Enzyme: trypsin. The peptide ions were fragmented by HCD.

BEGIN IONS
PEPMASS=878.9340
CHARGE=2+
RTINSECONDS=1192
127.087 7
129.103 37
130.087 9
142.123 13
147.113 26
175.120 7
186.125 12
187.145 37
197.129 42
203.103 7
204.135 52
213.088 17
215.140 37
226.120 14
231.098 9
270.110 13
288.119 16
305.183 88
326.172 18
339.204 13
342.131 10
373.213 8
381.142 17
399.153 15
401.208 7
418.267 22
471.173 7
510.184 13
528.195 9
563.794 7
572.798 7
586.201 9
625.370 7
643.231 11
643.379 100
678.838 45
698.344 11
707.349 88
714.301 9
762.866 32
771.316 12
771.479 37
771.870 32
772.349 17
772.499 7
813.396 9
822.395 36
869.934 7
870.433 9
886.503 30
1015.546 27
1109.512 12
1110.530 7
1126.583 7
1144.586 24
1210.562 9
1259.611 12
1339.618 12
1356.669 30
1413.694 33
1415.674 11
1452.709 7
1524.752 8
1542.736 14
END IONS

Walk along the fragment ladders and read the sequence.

The precursor m/z of 878.9340 at charge 2+ translates to a neutral mass of 1755.853 Da.

y series, C-terminal end first, starting from the mass of water plus a proton (19.018):
y1 147.113: +128.095 = K
y2 204.135: +57.022 = G
y3 305.183: +101.048 = T
y4 418.267: +113.084 = L/I
y6 643.379: +225.112 = a gap, perhaps P + Q
y7 771.479: +128.100 = K
y8 886.503: +115.024 = D
y9 1015.546: +129.043 = E
y10 1144.586: +129.040 = E
y11 1259.611: +115.025 = D
y12 1356.669: +97.058 = P
y13 1413.694: +57.025 = G
y14 1542.736: +129.042 = E
Intact peptide (MH+) less the final y ion: 214.12 = a gap, perhaps L/I + T

The b ladder begins at 1.007 (a proton) and is read from the N-terminus:
b2 215.140: +214.133 = a gap, perhaps L/I + T
b 401.208: +186.068 = a gap, perhaps W, or A + D, or E + G
b 1339.618: +938.410 = a gap (residues unknown)

Result: [214.133]EGPDEEDK[225.112]LTGK, incomplete where a mass is shown. Any L could be I.

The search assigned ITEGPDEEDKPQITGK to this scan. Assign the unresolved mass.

214.133 = IT (calculated 214.132)
225.112 = PQ (calculated 225.111)
Peptide mass: 1755.853 Da (calculated).

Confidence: 99%
Explained peaks:
129.103	y1-H2O
130.087	y1-NH3
147.113	y1
186.125	y2-H2O
187.145	a2
197.129	b2-H2O
203.103	int. TE-CO
204.135	y2
213.088	int. PD
215.140	b2
226.120	int. PQ
231.098	int. TE
270.110	int. GPD
288.119	int. TEG
305.183	y3
326.172	b3-H2O
339.204	int. PQI
342.131	int. PDE
399.153	int. EGPD
401.208	b4
418.267	y4
471.173	int. PDEE
563.794	y10-H2O 2+
572.798	y10 2+
586.201	int. PDEED
625.370	y6-H2O
643.379	y6
678.838	y12 2+
698.344	y13-H2O 2+
707.349	y13 2+
714.301	int. PDEEDK
762.866	y14-H2O 2+
771.479	y7
771.870	y14 2+
813.396	y15-H2O 2+
822.395	y15 2+
869.934	prec-H2O 2+
870.433	prec-H2O 2+ 13C
886.503	y8
1015.546	y9
1126.583	y10-H2O
1144.586	y10
1259.611	y11
1339.618	b12
1356.669	y12
1413.694	y13
1542.736	y14